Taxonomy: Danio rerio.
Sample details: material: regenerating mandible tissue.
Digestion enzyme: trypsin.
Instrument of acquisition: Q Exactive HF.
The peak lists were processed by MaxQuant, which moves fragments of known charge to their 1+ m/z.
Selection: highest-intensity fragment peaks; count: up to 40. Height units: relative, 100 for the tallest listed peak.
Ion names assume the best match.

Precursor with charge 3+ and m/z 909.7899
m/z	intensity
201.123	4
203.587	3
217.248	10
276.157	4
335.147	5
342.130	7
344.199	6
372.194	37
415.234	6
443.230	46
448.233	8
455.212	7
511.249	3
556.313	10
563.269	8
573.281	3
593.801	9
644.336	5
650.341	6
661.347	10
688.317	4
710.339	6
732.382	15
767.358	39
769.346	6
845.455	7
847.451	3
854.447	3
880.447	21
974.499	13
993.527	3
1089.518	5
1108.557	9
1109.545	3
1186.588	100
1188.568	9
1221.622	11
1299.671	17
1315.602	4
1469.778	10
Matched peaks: y(2)+ +C(+57.02)R at 335.147, y(3)+ +I at 448.233, y(5)+ +NV at 661.347, y(6)+ +A at 732.382, y(7)+ +L at 845.455, y(8)+ +E at 974.499, y(9)+ +D at 1089.518, y(10)+ +P at 1186.588, y(10)++ at 593.801, y(11)+ +L at 1299.671, y(11)++ at 650.341, y(13)+ +GI at 1469.778, b(3)+ +(-17.03)-QLF at 372.194, b(4)+ +A at 443.230, b(5)+ +L at 556.313, b(13)+ at 1315.602, b(9)-H2O+ at 854.447, a(3)+ at 344.199, a(4)+ at 415.234, int. LS at 201.123, int. PDE at 342.130, int. LPDE at 455.212
Candidate: (-17.03)-QLFALSGTAEEQGILPDELANVIC(+57.02)R - 99%
Modifications: cyclisation to pyroglutamate on the N-terminus and carbamidomethylation on C24
Chemical formula: C119H191N31O40S
Monoisotopic mass: 2726.3585 Da
Backbone bonds with an ion: 14 of 24
Taxon: Danio rerio
Precursor neutral mass: 2726.348 Da
Order taken from the database: Q1-F3, S6-Q12, N21-V22, C24-R25